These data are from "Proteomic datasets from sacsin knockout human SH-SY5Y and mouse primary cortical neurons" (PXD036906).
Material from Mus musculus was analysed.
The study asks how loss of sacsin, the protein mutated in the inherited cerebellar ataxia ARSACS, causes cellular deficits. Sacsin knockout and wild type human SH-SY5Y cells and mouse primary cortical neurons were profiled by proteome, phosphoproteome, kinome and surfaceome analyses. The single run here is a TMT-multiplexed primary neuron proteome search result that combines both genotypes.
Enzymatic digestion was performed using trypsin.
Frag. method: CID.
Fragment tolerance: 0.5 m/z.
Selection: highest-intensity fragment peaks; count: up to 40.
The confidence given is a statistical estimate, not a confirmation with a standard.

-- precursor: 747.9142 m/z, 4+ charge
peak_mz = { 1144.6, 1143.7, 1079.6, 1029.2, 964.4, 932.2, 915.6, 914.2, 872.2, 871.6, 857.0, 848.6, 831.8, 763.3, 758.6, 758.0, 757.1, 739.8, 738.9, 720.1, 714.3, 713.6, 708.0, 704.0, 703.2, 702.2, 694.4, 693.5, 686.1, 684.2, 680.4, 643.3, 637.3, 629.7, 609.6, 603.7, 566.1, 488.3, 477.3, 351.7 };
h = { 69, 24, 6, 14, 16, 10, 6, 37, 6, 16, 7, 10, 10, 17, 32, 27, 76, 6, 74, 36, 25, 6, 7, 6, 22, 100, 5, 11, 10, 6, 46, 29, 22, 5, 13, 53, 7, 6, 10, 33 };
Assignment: [TMT6plex]-K[TMT6plex]ETSAPSVQEPTLTETEPQTK[TMT6plex] (very high, 99%)
Calculated mass: 2987.6271 Da | Backbone bonds with an ion: 10 of 20 | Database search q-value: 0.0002 | Protein: Microtubule-associated protein 2 (Map2, P20357) | Protein positions: 419-439 | Observed mass: 2987.628 Da
Fragment assignments:
mz,ion
351.7,y4 2+
477.3,y2
488.3,b5 2+
629.7,b8 2+
684.2,y4-H2O
702.2,y4
703.2,y4 isotope
758.6,b10 2+
848.6,b12-H2O 2+
914.2,b13 2+
915.6,y14 2+
932.2,y6
964.4,b14 2+
1029.2,b15 2+
1079.6,b16 2+
1144.6,b17 2+